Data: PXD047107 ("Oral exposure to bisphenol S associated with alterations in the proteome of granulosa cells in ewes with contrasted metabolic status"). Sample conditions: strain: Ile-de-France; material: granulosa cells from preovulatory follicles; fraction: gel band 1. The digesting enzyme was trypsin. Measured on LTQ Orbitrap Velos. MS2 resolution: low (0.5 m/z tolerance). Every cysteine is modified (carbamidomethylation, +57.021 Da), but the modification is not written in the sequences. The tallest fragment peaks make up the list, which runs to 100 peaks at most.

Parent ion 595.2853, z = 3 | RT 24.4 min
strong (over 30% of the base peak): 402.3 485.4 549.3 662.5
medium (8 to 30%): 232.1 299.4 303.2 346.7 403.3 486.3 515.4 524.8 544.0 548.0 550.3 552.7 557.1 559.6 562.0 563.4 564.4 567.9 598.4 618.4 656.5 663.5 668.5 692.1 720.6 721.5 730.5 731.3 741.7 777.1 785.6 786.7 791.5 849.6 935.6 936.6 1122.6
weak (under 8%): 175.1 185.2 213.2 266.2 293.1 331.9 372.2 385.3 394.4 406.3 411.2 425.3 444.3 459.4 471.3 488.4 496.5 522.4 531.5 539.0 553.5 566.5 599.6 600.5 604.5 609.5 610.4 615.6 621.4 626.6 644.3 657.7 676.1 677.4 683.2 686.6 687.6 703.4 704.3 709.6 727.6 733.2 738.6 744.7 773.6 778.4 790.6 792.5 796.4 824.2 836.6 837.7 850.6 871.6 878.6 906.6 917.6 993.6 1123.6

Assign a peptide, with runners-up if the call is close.
- HKQYYEGSEIM[+15.9949]VAGR | 0.99

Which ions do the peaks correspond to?
y5	549.3
y4	402.3
y6	662.5
b9^2+	562.0
y3	303.2
y7	791.5
y5 isotope	550.3
b11^2+	692.1
b13^2+	777.1
b10^2+	618.4
b5	720.6
b6	849.6
y9	935.6
y2	232.1
b9	1122.6
y4 isotope	403.3
b5 isotope	721.5
y6 isotope	663.5
b12^2+	741.7
y9 isotope	936.6
b9 isotope	1123.6
b7	906.6
y7 isotope	792.5
b8	993.6
y8	878.6
b6 isotope	850.6
y1	175.1
b2	266.2
b3	394.4
b5-NH3	703.4

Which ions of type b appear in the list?
b2, b3, b5, b6, b7, b8, b9, b10, b11, b12 and b13.

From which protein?
Inter-alpha-trypsin inhibitor heavy chain 1 (ITIH1, A0AC11CK49), residues 497 to 511 (shared; other genes: 1).

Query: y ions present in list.
y1, y2, y3, y4, y5, y6, y7, y8 and y9.

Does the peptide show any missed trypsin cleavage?
Number missed: 1, directly after K2.